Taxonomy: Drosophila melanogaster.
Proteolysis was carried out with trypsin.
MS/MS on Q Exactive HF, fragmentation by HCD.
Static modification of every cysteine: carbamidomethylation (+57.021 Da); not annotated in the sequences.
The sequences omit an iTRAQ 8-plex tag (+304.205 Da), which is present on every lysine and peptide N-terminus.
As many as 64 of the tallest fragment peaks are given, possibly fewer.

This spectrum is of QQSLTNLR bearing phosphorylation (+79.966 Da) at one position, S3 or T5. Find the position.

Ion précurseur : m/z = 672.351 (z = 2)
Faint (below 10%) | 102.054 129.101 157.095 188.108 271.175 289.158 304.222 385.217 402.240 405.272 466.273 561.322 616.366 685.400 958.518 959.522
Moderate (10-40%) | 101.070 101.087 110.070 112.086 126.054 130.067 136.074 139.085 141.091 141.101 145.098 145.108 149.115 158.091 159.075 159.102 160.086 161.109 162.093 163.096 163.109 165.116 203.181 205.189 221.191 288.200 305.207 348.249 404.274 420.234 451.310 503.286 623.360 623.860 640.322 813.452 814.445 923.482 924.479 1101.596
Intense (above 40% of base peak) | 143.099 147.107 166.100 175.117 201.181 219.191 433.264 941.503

The assignment to S3 agrees with y4 at 503.286 and y5 at 616.366, while the assignment to T5 does not. S3 carries the modification: QQS[Phospho]LTNLR.

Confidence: almost certain
Interpreted peaks: 175.117 (y1), 288.200 (y2), 402.240 (y3), 503.286 (y4), 616.366 (y5), 433.264 (b1), 561.322 (b2), 158.091 (y1-17), 271.175 (y2-17), 385.217 (y3-17), 685.400 (y6-98), 813.452 (y7-98), 958.518 (b6-98), 405.272 (a1), 623.360 (p-98^2+), 101.070 (imm. Q), 112.086 (imm. R-17), 305.207 (tag ion)